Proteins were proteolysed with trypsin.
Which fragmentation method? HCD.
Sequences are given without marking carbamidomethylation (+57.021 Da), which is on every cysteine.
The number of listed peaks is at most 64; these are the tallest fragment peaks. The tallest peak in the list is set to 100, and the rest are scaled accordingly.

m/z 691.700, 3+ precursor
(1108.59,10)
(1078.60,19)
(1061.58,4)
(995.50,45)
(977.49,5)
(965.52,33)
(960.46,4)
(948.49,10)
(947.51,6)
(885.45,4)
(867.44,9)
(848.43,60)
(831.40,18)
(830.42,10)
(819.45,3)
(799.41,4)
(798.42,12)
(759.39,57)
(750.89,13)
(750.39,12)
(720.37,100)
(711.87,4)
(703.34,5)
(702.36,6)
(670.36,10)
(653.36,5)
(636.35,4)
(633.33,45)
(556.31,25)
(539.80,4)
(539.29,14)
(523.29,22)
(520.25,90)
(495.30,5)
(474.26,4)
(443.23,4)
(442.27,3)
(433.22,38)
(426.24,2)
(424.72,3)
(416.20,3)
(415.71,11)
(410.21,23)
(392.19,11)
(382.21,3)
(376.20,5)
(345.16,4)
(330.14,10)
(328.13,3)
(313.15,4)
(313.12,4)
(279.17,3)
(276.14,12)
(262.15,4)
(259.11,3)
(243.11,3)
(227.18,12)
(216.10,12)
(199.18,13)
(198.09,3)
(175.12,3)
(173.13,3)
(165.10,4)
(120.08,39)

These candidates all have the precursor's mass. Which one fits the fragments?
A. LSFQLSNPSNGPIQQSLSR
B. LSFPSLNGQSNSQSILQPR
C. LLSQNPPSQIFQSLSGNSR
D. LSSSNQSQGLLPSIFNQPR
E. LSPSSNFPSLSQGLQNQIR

Candidate C. b and y ions matched to peaks: 3 for A, 2 for B, 17 for C, 1 for D and 2 for E.

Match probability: 0.99
Fragment assignments: y7 at 720.37; y5 at 520.25; y8 at 848.43; y14²⁺ at 759.39; y9 at 995.50; y6 at 633.33; imm F at 120.08; y4 at 433.22; b9 at 965.52; b5 at 556.31; int(PPSQ) at 410.21; int(PPSQI) at 523.29; b10 at 1078.60; y8-NH3 at 831.40; b5-NH3 at 539.29; y14-NH3²⁺ at 750.89; a2 at 199.18; int(SQ) at 216.10; b2 at 227.18; y14-H2O²⁺ at 750.39; int(FQ) at 276.14; y8-H2O²⁺ at 415.71; y10 at 1108.59; int(PPSQIF) at 670.36; b9-NH3 at 948.49; int(SQN) at 330.14; y8-H2O at 830.42; y7-H2O at 702.36; b9-H2O at 947.51; y3 at 376.20; y7-NH3 at 703.34; y9-H2O at 977.49; int(LSQN) at 443.23; int(PSQ) at 313.15; y2 at 262.15; int(SGN) at 259.11; int(QN) at 243.11; y8²⁺ at 424.72; y1 at 175.12; b4 at 442.27; int(SQ-H2O) at 198.09; int(PSQI) at 426.24